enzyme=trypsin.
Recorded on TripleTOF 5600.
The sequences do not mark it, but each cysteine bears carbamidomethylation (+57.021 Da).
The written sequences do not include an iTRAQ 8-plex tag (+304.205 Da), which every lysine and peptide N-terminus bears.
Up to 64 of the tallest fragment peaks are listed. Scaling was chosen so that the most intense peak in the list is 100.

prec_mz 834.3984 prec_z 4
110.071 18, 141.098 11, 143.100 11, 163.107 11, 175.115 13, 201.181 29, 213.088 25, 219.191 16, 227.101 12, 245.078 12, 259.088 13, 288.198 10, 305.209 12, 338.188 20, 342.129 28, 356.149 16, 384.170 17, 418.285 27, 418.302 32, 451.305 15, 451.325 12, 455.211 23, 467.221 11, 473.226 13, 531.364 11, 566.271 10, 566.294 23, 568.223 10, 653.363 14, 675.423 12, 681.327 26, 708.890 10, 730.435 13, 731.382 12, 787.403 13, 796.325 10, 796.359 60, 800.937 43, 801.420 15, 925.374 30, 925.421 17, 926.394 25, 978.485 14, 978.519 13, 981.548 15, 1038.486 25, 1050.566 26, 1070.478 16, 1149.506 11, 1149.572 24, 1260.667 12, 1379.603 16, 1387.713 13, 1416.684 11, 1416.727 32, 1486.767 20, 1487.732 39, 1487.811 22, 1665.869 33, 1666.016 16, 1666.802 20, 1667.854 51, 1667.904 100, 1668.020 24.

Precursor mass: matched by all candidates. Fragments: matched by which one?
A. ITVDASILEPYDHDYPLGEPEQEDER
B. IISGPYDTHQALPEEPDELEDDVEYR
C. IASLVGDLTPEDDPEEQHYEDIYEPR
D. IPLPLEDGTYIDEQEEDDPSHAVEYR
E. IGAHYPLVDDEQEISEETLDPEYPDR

Selected: B, IISGPYDTHQALPEEPDELEDDVEYR.

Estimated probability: 99%
Fragment annotation: [(338.188, "y2 +YR"), (467.221, "y3 +E"), (566.294, "y4 +V"), (681.327, "y5 +D"), (796.359, "y6 +D"), (925.374, "y7 +E"), (1038.486, "y8 +L"), (1379.603, "y11 +PDE"), (418.302, "b1 +I"), (675.423, "b4 +ISG"), (1050.566, "b7 +PYD"), (1416.727, "b10 +THQ"), (800.937, "b12++ +AL"), (978.519, "b15++ +PEE"), (1149.506, "y9-H2O"), (342.129, "int EPD"), (356.149, "int PEE"), (568.223, "int PEEPD"), (110.071, "imm. H")]